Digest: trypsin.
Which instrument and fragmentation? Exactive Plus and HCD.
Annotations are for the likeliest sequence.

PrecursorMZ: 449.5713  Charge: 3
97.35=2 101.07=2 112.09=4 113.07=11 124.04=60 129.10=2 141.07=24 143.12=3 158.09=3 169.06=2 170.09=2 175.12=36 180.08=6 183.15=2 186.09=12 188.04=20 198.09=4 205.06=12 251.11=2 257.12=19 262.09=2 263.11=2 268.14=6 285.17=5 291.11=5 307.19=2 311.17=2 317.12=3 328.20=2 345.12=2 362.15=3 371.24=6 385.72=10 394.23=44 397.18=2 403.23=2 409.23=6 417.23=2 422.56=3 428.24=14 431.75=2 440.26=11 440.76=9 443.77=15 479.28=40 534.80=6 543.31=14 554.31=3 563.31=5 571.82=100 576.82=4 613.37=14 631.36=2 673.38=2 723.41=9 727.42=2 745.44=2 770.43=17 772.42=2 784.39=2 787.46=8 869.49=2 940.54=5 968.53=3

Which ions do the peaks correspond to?
175.12 [y1 +R]; 371.24 [y3 +PV]; 787.46 [y6 +PYR]; 394.23 [y6²⁺]; 443.77 [y7²⁺ +V]; 479.28 [y8²⁺ +A]; 543.31 [y9²⁺ +Q]; 571.82 [y10²⁺ +G]; 205.06 [b2 +GM[Oxidation]]; 262.09 [b3 +G]; 158.09 [y1-NH3]; 673.38 [y5-NH3]; 770.43 [y6-NH3]; 385.72 [y6-NH3²⁺]; 869.49 [y7-NH3]; 940.54 [y8-NH3]; 534.80 [y9-NH3²⁺]; 563.31 [y10-NH3²⁺]; 141.07 [b2-CH4SO]; 198.09 [b3-CH4SO]; 397.18 [b5-CH4SO]; 428.24 [precursor-CH4SO³⁺]; 186.09 [int(GQ)]; 257.12 [int(GQA)]; 417.23 [int(PYR)]; 101.07 [immonium Q]; 112.09 [immonium R-NH3]

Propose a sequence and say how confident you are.
GM[Oxidation]GQAVPYRPVR
Certainty: 99%
Other candidates: none
Further peaks fit a co-eluting peptide: AGRPLLDR, charge 2, m/z 449.27; its peaks: 285.17 [b3]; 403.23 [y3]; 613.37 [y5]; 723.41 [b7]